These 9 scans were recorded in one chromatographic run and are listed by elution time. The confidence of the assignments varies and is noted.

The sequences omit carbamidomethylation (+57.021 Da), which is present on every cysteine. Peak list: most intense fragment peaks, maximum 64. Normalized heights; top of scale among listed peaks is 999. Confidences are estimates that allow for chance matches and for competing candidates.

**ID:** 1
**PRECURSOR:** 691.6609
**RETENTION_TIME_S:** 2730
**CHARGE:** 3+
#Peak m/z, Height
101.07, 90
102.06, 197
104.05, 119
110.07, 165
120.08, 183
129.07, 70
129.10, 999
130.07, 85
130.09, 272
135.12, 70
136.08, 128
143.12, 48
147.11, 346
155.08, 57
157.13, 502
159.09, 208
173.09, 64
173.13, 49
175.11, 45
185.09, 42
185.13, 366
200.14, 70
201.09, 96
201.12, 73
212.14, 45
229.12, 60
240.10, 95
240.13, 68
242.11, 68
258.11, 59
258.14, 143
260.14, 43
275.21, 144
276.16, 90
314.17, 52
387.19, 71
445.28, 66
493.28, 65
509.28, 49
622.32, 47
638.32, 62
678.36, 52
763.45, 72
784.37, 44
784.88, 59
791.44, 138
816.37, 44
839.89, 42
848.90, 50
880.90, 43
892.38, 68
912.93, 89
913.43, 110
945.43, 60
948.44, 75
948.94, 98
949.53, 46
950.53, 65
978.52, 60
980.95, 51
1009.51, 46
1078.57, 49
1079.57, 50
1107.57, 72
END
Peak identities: 147.11 [y1] | 275.21 [y2] | 493.28 [y4] | 622.32 [y5] | 816.37 [y13 2+] | 185.13 [b2] | 314.17 [b3] | 129.10 [y1-H2O] | 130.09 [y1-NH3] | 784.37 [y13-CH4SO 2+] | 157.13 [a2] | 101.07 [imm Q] | 102.06 [imm E] | 104.05 [imm M] | 136.08 [imm Y] | 784.88 [y13-CH4SO 2+ 13C]
Rank 1: LAEQAERYDEM(ox)VESMKK (70%); alternatively LAEQAERYDEMVESM(ox)KK (15%)
The peaks do not settle the modification site.

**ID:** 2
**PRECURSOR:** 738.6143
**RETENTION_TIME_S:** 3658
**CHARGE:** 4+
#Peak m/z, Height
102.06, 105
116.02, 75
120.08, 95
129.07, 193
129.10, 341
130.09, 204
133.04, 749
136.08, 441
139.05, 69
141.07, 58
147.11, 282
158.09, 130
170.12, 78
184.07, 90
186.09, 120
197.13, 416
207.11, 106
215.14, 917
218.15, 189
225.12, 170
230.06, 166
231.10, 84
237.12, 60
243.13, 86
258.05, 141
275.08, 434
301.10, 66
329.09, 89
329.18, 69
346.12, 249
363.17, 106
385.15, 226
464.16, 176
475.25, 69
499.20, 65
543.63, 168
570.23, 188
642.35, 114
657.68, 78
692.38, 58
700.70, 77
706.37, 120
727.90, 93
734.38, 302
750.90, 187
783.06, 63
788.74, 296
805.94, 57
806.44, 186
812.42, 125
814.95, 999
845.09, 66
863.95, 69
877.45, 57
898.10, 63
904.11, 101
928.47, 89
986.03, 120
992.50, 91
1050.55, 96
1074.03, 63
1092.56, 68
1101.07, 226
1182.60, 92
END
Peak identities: 147.11 [y1] | 218.15 [y2] | 475.25 [y4] | 992.50 [y8] | 814.95 [y13 2+] | 543.63 [y13 3+] | 986.03 [y16 2+] | 657.68 [y16 3+] | 1050.55 [y17 2+] | 700.70 [y17 3+] | 1101.07 [y18 2+] | 734.38 [y18 3+] | 1182.60 [y19 2+] | 788.74 [y19 3+] | 812.42 [y20 3+] | 243.13 [b2] | 129.10 [y1-H2O] | 130.09 [y1-NH3] | 329.18 [y3-NH3] | 805.94 [y13-H2O 2+] | 806.44 [y13-NH3 2+] | 863.95 [y14-NH3 2+] | 1092.56 [y18-NH3 2+] | 225.12 [b2-H2O] | 385.15 [b3-H2O] | 499.20 [b4-H2O] | 570.23 [b5-H2O] | 102.06 [a1] | 215.14 [a2] | 158.09 [int. NA-CO] | 186.09 [int. NA] | 197.13 [int. PV] | 231.10 [int. TE] | 275.08 [int. CN] | 346.12 [int. CNA] | 120.08 [imm F] | 133.04 [imm C(cam)] | 136.08 [imm Y]
Rank 1: EICNAYTELNDPVRQRQLFEEQAK (90%)
Formula: C126H199N37O43S | Explained intensity: 77% | Cleavages seen: 11 of 23

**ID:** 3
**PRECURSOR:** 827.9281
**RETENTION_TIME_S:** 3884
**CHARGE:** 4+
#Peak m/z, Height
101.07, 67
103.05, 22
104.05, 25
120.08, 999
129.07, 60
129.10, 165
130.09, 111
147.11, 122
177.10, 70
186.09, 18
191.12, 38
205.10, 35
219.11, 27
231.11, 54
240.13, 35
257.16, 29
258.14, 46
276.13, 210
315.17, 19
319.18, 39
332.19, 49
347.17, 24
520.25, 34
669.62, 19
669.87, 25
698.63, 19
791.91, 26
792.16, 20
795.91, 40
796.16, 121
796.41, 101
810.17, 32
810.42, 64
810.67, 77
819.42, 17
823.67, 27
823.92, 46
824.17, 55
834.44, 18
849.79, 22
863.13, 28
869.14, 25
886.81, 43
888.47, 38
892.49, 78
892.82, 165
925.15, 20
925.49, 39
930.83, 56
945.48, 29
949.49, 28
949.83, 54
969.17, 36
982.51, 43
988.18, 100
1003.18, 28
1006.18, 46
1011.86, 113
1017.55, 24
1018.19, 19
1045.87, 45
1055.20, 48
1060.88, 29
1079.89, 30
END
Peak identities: 147.11 [y1] | 332.19 [y3] | 520.25 [y5] | 819.42 [y15 2+] | 1017.55 [y19 2+] | 892.49 [y25 3+] | 930.83 [y26 3+] | 969.17 [y27 3+] | 988.18 [y28 3+] | 1011.86 [y29 3+] | 1060.88 [y30 3+] | 795.91 [y30 4+] | 1079.89 [y31 3+] | 810.17 [y31 4+] | 129.07 [b2] | 276.13 [b3] | 347.17 [b4] | 949.49 [b28 3+] | 129.10 [y1-H2O] | 130.09 [y1-NH3] | 257.16 [y2-H2O] | 258.14 [y2-NH3] | 315.17 [y3-NH3] | 982.51 [b20-H2O 2+] | 101.07 [a2] | 319.18 [a4] | 823.67 [prec-NH3 4+] | 177.10 [int. GF-CO] | 186.09 [int. QG] | 191.12 [int. FA-CO] | 205.10 [int. GF] | 219.11 [int. FA] | 104.05 [imm M] | 120.08 [imm F] | 796.16 [y30 4+ 13C] | 796.41 [y30 4+ 13C2] | 810.42 [y31 4+ 13C] | 810.67 [y31 4+ 13C2] | 823.92 [prec-NH3 4+ 13C] | 824.17 [prec-NH3 4+ 13C2] | 892.82 [y25 3+ 13C] | 949.83 [b28 3+ 13C]
Rank 1: AGFAGDDAPRAVFPSIVGRPRHQGVMVGMGQK (90%)
Formula: C144H230N46O40S2 | Explained intensity: 84% | Cleavages seen: 13 of 31

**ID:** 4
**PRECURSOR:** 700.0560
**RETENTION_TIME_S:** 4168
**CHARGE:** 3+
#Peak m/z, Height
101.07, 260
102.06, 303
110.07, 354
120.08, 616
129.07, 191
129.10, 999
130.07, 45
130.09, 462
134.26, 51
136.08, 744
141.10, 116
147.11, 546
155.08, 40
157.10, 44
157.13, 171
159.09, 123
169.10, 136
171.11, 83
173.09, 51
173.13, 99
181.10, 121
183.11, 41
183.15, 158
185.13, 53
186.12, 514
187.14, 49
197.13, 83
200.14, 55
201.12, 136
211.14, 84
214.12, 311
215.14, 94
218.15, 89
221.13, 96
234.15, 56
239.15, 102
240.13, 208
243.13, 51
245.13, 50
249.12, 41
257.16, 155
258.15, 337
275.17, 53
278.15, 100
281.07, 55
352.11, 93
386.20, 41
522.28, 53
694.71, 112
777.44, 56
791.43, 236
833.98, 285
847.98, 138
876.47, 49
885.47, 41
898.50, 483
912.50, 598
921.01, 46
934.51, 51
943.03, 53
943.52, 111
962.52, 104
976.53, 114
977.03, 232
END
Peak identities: 147.11 [y1] | 275.17 [y2] | 943.03 [y17 2+] | 214.12 [b2] | 791.43 [b15 2+] | 847.98 [b16 2+] | 912.50 [b17 2+] | 976.53 [b18 2+] | 129.10 [y1-H2O] | 130.09 [y1-NH3] | 257.16 [y2-H2O] | 258.15 [y2-NH3] | 386.20 [y3-H2O] | 934.51 [y17-NH3 2+] | 186.12 [a2] | 101.07 [imm Q] | 102.06 [imm E] | 159.09 [imm W] | 943.52 [y17 2+ 13C] | 977.03 [b18 2+ 13C]
Rank 1: NVVGGQRAAWRVLSSIEQK (90%)
Formula: C91H152N30O27 | Explained intensity: 49% | Cleavages seen: 5 of 18

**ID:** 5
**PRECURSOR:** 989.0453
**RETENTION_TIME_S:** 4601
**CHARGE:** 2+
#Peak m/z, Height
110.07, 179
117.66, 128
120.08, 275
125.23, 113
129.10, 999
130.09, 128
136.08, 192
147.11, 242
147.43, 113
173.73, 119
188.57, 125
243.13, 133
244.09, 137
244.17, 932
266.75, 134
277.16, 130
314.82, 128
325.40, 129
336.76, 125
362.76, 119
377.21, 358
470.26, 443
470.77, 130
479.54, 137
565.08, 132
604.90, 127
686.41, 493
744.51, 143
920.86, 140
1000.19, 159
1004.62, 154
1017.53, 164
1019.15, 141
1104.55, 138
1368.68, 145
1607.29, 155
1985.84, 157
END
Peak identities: 147.11 [y1] | 377.21 [y3] | 686.41 [y6] | 1104.55 [y10] | 744.51 [b6] | 129.10 [y1-H2O] | 130.09 [y1-NH3] | 136.08 [imm Y]
Rank 1: KLLYLLESTDDPVITEK (90%)
Formula: C90H149N19O30 | Explained intensity: 34% | Cleavages seen: 5 of 16

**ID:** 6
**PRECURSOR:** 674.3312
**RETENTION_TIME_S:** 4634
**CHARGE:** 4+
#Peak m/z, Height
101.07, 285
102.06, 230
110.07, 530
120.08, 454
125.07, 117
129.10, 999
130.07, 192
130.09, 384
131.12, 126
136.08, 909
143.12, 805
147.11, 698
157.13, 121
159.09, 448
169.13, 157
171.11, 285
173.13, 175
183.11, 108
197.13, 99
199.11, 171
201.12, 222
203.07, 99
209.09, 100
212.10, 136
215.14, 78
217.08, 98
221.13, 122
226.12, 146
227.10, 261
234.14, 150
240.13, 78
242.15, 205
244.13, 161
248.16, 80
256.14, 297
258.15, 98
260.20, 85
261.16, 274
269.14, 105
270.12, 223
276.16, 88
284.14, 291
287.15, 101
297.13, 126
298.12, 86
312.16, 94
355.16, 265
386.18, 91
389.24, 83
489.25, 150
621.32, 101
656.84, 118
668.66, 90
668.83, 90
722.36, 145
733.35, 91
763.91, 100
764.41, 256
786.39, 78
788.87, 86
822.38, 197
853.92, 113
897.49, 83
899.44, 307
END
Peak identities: 147.11 [y1] | 276.16 [y2] | 389.24 [y3] | 897.49 [y8] | 621.32 [y11 2+] | 656.84 [y12 2+] | 722.36 [y13 2+] | 786.39 [y14 2+] | 899.44 [y16 2+] | 171.11 [b2] | 258.15 [b3] | 129.10 [y1-H2O] | 130.09 [y1-NH3] | 240.13 [b3-H2O] | 355.16 [b4-H2O] | 143.12 [a2] | 101.07 [imm Q] | 102.06 [imm E] | 110.07 [imm H] | 159.09 [imm W]
Rank 1: GLSDLQPWPEQMAIACGSRAHLEK (90%)
Formula: C116H184N34O36S2 | Explained intensity: 45% | Cleavages seen: 11 of 23

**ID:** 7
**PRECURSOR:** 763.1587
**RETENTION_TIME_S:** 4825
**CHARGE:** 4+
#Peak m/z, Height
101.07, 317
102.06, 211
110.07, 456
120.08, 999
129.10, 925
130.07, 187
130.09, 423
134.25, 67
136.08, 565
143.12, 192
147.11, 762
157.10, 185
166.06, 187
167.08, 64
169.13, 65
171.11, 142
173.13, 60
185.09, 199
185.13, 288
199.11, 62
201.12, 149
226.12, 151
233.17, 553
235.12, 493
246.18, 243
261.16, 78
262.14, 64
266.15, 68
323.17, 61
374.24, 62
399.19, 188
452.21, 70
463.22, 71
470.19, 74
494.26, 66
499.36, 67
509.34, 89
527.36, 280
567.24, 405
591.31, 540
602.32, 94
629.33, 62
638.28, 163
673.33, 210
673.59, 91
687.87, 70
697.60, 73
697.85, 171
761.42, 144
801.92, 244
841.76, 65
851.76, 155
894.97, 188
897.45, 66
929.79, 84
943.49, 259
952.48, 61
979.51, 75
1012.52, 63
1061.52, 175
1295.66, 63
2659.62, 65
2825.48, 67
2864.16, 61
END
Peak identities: 147.11 [y1] | 199.11 [y3 2+] | 494.26 [y4] | 591.31 [y5] | 687.87 [y12 2+] | 801.92 [y14 2+] | 894.97 [y16 2+] | 943.49 [y17 2+] | 629.33 [y17 3+] | 841.76 [y23 3+] | 527.36 [b5] | 129.10 [y1-H2O] | 130.09 [y1-NH3] | 452.21 [y8-NH3 2+] | 169.13 [b3-H2O 2+] | 509.34 [b5-H2O] | 499.36 [a5] | 323.17 [int. PPQ] | 399.19 [int. PSVD] | 470.19 [int. PQED] | 567.24 [int. PPQED] | 638.28 [int. PPQEDA] | 101.07 [imm Q] | 102.06 [imm E] | 136.08 [imm Y]
Rank 1: KILATPPQEDAPSVDIANIRMPTPPSYK (90%)
Formula: C136H221N35O42S | Explained intensity: 48% | Cleavages seen: 9 of 27

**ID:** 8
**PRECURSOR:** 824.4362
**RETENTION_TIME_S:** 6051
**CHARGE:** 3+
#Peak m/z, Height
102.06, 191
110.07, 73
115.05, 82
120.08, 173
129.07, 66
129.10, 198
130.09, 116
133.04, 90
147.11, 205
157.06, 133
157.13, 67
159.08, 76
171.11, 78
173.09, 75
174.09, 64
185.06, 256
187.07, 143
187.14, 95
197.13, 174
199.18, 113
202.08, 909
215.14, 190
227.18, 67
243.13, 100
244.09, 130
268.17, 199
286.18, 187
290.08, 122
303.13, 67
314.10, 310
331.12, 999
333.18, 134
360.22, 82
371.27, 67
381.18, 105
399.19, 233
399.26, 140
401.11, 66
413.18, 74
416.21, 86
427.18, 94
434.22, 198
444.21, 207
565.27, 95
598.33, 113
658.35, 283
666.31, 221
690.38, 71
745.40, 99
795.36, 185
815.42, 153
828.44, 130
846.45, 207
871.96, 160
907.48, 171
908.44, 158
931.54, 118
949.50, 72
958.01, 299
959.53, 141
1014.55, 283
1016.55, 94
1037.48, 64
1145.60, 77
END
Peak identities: 147.11 [y1] | 360.22 [y3] | 815.42 [y14 2+] | 871.96 [y15 2+] | 958.01 [y17 2+] | 1014.55 [y18 2+] | 202.08 [b2] | 331.12 [b3] | 444.21 [b4] | 907.48 [b16 2+] | 129.10 [y1-H2O] | 130.09 [y1-NH3] | 949.50 [y17-NH3 2+] | 185.06 [b2-NH3] | 314.10 [b3-NH3] | 427.18 [b4-NH3] | 174.09 [a2] | 303.13 [a3] | 416.21 [a4] | 173.09 [int. TA] | 187.14 [int. LT-CO] | 197.13 [int. LT-H2O] | 199.18 [int. IL-CO] | 215.14 [int. LT] | 227.18 [int. IL] | 243.13 [int. EI] | 244.09 [int. NE] | 268.17 [int. LTA-H2O] | 286.18 [int. LTA] | 399.26 [int. ILTA] | 413.18 [int. PSNN] | 102.06 [imm E]
Rank 1: SNEILTAIIQGMRKEEPSNNVK (90%)
Formula: C104H179N31O36S | Explained intensity: 62% | Cleavages seen: 9 of 21
Probable second peptide in the scan: VVRNEFTLGEECELETMTGEK, 3+, precursor 824.39. Ions: 333.18 [y3] | 434.22 [y4] | 565.27 [y5] | 598.33 [b5] | 666.31 [y6] | 745.40 [b6] | 795.36 [y7] | 846.45 [b7] | 908.44 [y8] | 959.53 [b8] | 1016.55 [b9] | 1037.48 [y9] | 1145.60 [b10]

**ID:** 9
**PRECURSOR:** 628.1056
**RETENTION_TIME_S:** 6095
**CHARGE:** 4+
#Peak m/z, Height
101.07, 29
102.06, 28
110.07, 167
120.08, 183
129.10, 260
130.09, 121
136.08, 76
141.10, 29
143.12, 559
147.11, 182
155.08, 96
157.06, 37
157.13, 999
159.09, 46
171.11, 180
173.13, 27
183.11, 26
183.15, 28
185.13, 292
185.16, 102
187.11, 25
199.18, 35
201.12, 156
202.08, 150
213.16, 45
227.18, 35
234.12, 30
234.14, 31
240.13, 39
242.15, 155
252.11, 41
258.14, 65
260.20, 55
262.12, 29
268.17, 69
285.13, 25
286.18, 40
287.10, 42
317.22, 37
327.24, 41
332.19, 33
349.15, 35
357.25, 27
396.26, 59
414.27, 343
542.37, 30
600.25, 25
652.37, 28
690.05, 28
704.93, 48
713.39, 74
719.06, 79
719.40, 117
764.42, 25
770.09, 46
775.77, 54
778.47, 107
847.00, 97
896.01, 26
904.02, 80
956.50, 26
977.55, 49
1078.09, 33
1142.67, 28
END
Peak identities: 147.11 [y1] | 260.20 [y2] | 317.22 [y3] | 414.27 [y4] | 542.37 [y5] | 704.93 [y12 2+] | 778.47 [y13 2+] | 847.00 [y14 2+] | 904.02 [y15 2+] | 977.55 [y16 2+] | 690.05 [y17 3+] | 1078.09 [y18 2+] | 719.06 [y18 3+] | 775.77 [y20 3+] | 185.13 [b2] | 242.15 [b3] | 129.10 [y1-H2O] | 130.09 [y1-NH3] | 396.26 [y4-H2O] | 157.13 [a2] | 143.12 [int. LG-CO] | 155.08 [int. PG] | 171.11 [int. LG] | 173.13 [int. IS-CO] | 183.11 [int. IS-H2O] | 199.18 [int. LL-CO] | 201.12 [int. IS] | 202.08 [int. SN] | 227.18 [int. LL] | 234.12 [int. NF-CO] | 240.13 [int. GIS-H2O] | 252.11 [int. NH] | 258.14 [int. GIS] | 262.12 [int. NF] | 268.17 [int. PGL] | 285.13 [int. HF] | 349.15 [int. SNF] | 101.07 [imm Q] | 102.06 [imm E] | 110.07 [imm H] | 120.08 [imm F] | 719.40 [y18 3+ 13C]
Rank 1: ALGISNFNHFQIERLLNKPGLK (99%)
Formula: C115H185N33O30 | Explained intensity: 86% | Cleavages seen: 14 of 21

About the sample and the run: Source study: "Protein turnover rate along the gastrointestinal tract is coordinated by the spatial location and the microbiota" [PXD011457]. Sample species: Mus musculus. The sample: fraction: SAX fraction pH 3. enzyme=trypsin. The fragments were produced by HCD.